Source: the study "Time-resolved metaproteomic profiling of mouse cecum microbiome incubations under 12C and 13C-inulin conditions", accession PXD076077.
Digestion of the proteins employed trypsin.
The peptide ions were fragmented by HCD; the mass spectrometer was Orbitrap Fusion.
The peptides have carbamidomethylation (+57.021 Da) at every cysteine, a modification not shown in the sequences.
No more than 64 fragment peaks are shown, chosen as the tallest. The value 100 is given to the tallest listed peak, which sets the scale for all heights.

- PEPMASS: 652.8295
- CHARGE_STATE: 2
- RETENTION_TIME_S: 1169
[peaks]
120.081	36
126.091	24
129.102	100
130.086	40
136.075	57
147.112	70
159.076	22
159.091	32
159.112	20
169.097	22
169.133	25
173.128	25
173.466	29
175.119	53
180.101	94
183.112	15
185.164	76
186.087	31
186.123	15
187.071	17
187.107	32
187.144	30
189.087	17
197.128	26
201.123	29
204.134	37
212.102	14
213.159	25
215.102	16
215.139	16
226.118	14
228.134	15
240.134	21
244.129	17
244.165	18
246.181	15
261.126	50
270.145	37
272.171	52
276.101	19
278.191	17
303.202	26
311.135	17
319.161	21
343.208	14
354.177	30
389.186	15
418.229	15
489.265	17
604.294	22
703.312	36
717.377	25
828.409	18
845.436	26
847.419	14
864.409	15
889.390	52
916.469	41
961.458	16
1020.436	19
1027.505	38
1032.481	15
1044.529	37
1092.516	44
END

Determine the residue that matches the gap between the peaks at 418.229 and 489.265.
Subtraction gives 71.036, which matches the residue mass of alanine (A) (71.037).

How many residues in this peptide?
The peptide has 12 residues.

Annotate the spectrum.
147.112 → y1 +K
246.181 → y2 +V
303.202 → y3 +G
418.229 → y4 +D
489.265 → y5 +A
604.294 → y6 +D
717.377 → y7 +L
845.436 → y8 +Q
916.469 → y9 +A
1044.529 → y10 +Q
261.126 → b2 +IM(+15.99)
389.186 → b3 +Q
129.102 → y1-H2O
130.086 → y1-NH3
828.409 → y8-NH3
1027.505 → y10-NH3
197.128 → b2-CH4SO

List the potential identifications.
IM(+15.99)QAQLDADGVK
Est. probability: 99%

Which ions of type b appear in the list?
b2 and b3.